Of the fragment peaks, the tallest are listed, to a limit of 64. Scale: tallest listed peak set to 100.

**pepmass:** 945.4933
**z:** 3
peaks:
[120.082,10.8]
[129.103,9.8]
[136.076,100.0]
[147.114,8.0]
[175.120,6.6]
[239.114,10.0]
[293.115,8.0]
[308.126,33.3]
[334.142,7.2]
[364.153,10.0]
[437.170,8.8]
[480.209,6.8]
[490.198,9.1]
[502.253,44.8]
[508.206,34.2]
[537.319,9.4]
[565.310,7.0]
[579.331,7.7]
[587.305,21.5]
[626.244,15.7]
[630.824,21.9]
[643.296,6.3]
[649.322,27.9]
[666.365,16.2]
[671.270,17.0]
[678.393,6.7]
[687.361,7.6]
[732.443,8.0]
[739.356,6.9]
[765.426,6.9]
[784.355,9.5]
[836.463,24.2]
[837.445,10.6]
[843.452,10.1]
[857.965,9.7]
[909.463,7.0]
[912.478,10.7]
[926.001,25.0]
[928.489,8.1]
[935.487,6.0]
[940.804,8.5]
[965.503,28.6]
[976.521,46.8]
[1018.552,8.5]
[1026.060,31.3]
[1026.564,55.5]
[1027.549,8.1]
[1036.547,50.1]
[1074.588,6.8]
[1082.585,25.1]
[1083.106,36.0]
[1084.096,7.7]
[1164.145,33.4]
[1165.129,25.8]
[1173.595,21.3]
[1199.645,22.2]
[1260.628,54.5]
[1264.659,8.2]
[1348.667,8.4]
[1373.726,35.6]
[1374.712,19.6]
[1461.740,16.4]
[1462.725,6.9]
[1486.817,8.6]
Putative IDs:
  SGYEAYLVTHNLLISHAEAVEAYRK [firm]
Mods: none
Formula: C128H196N34O39
Calculated mass: 2833.4399 Da
Mass error: +6.4 ppm
Explained intensity: 73%
Bond coverage: 18 of 24
Observed mass: 2833.458 Da
Peak assignments: y1 at 147.11, y4 at 537.32, y5 at 666.37, y6 at 765.43, y7 at 836.46, y8 at 965.50, y9 at 1036.55, y10 at 1173.60, y10²⁺ at 587.31, y11 at 1260.63, y11²⁺ at 630.82, y12 at 1373.73, y12²⁺ at 687.36, y13 at 1486.82, y16²⁺ at 926.00, y17²⁺ at 976.52, y18²⁺ at 1026.06, y19²⁺ at 1082.59, y20²⁺ at 1164.15, y21²⁺ at 1199.65, b3 at 308.13, b4 at 437.17, b5 at 508.21, b6 at 671.27, b7 at 784.36, b12 at 1348.67, b13 at 1461.74, b17²⁺ at 935.49, y1-H2O at 129.10, y5-NH3 at 649.32, b5-H2O at 490.20, a5 at 480.21, int. TH at 239.11, int. YE at 293.12, int. YEA at 364.15, imm(Y) at 136.08, y18²⁺ isotope at 1026.56

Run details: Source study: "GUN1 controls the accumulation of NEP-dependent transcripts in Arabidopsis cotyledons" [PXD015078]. Origin (species): Arabidopsis thaliana. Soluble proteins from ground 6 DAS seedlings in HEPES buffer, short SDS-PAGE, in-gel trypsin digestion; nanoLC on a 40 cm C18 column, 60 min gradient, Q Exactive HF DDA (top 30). Conditions of this sample: strain: Col-0; genotype: wild type; material: seedlings (cotyledons); treatment: none (no lincomycin); time: 6 days after sowing; extract: soluble protein fraction. Protease: trypsin.